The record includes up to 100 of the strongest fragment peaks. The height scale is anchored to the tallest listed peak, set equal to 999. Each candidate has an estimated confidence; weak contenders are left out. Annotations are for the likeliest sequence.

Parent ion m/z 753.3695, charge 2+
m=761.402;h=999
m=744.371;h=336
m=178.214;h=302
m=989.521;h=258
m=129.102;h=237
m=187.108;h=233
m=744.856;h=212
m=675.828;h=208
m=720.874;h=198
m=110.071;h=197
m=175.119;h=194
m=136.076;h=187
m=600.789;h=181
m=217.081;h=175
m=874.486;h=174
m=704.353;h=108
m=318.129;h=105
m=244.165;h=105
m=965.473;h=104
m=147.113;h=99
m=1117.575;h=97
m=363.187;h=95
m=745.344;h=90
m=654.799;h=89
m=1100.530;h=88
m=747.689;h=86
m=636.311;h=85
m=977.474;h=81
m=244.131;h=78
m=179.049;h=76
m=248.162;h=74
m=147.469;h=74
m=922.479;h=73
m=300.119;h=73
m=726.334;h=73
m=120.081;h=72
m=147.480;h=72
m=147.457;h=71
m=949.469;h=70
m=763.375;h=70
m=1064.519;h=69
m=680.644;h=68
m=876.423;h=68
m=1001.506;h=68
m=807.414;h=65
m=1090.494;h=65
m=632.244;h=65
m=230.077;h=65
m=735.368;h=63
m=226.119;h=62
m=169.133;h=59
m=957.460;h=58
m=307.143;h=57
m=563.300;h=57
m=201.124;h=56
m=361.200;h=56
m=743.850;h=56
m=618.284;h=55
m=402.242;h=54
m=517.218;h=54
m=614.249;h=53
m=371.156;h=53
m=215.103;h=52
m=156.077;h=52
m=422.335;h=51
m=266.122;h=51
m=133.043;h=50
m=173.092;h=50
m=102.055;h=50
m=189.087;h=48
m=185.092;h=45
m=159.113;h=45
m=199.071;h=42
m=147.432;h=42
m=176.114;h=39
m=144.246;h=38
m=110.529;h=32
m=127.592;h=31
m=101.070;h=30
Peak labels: [(761.402, "y7"), (744.371, "p-18(2+)"), (989.521, "y9"), (129.102, "y1-18"), (187.108, "int VD-28"), (744.856, "p-17(2+)"), (217.081, "b2"), (874.486, "y8"), (318.129, "b3"), (147.113, "y1"), (1117.575, "y10"), (363.187, "y3"), (745.344, "b7"), (1100.530, "y10-17"), (636.311, "y12-18(2+)"), (248.162, "y2"), (300.119, "b3-18"), (632.244, "b6"), (563.300, "y5"), (201.124, "int TV"), (517.218, "b5"), (614.249, "b6-18"), (371.156, "b4-18"), (215.103, "int VD"), (173.092, "int TA"), (189.087, "a2"), (199.071, "b2-18"), (101.070, "imm(Q)")]
Match: TDTAQDIPTTVDTK, high
Mods: none; Elemental formula: C62H104N16O27; Monoisotopic mass: 1504.7257 Da; Error: -0.8 ppm; Neutral mass: 1504.724 Da

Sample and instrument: Sample conditions: run type: standard; material: synthetic tryptic peptide pool. The instrument in this experiment was Orbitrap Fusion ETD; ions were fragmented by HCD. The peptides are synthetic standards.